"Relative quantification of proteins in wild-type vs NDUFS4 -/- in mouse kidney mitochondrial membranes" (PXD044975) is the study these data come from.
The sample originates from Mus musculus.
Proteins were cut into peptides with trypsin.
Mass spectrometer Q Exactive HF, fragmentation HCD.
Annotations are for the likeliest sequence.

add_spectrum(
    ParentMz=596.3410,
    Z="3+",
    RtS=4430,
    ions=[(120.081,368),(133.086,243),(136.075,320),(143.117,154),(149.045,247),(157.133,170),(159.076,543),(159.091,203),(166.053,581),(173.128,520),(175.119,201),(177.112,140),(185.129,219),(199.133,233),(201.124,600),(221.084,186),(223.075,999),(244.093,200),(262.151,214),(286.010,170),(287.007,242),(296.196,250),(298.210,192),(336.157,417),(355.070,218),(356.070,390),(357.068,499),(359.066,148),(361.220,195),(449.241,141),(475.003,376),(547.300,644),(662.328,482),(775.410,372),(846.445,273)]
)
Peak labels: 175.119 [y1+ +R], 262.151 [y2+ +S], 361.220 [y3+ +V], 547.300 [y4+ +W], 662.328 [y5+ +D], 775.410 [y6+ +L], 846.445 [y7+ +A], 201.124 [b2+ +LS], 296.196 [b3-H2O+], 173.128 [a2+], 298.210 [internal LAL], 159.091 [Imm-W]
Best match: LSLLGSSLGLALDWVSR (99%)
Monoisotopic mass: 1785.9989 Da | Matched intensity: 37% | Bonds covered: 8 of 16 | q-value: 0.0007 | Taxon: Mus musculus | Peptide ends: one end was not made by the enzyme | Order not shown by the fragments: L1-S2, L3-L10